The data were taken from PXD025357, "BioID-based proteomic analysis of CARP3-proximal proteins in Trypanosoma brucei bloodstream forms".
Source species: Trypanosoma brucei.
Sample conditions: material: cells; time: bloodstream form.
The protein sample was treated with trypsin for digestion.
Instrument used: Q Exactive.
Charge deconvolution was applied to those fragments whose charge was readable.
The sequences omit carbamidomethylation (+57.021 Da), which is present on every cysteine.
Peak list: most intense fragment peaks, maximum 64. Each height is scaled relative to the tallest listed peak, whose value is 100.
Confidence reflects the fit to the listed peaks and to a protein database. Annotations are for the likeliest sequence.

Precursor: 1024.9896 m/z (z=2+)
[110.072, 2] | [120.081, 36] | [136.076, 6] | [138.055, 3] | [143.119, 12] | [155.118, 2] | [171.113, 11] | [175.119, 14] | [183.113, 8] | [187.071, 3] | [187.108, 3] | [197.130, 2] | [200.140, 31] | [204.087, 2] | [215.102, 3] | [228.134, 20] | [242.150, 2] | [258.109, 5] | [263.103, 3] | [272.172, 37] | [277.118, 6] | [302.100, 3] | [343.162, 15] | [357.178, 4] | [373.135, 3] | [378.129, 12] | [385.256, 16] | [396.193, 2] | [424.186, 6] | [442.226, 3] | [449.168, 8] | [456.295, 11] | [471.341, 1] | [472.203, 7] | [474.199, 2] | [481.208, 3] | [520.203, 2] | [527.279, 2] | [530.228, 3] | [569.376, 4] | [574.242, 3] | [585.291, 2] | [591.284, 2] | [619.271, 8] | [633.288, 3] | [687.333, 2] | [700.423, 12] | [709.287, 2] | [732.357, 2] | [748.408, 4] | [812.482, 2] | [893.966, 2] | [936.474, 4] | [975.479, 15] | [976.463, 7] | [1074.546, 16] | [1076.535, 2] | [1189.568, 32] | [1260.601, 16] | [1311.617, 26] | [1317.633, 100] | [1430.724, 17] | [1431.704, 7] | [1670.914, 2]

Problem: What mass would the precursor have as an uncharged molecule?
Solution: It is 2047.965 Da, since (m/z − 1.00728) × 2 gives that value.

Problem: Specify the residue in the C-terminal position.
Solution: Arginine (R).

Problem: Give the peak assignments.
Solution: 120.081 (imm(F)), 143.119 (a2), 171.113 (b2), 175.119 (y1), 187.071 (internal-DA), 187.108 (internal-DV-CO), 215.102 (internal-DV), 242.150 (internal-ALG), 263.103 (internal-FD), 272.172 (y2), 302.100 (internal-DDA), 343.162 (internal-GADV), 357.178 (internal-DALG), 378.129 (internal-FDD), 385.256 (y3), 449.168 (internal-FDDA), 456.295 (y4), 530.228 (b5-H2O), 569.376 (y5), 619.271 (b6), 700.423 (y6), 732.357 (b7), 975.479 (y8), 1074.546 (y9), 1189.568 (y10), 1260.601 (y11), 1317.633 (y12), 1430.724 (y13)

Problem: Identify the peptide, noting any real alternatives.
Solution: AVFDDALGADVCDMLALPR - very high

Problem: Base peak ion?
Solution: That peak, m/z 1317.633, is y12: the last 12 residues (GADVCDMLALPR), charge 1+.

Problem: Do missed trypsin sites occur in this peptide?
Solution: There are none.

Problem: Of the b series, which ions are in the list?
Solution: b2, b6 and b7.

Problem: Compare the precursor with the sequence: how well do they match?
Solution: The deviation from the calculated m/z of 1024.9926 is -3.0 ppm.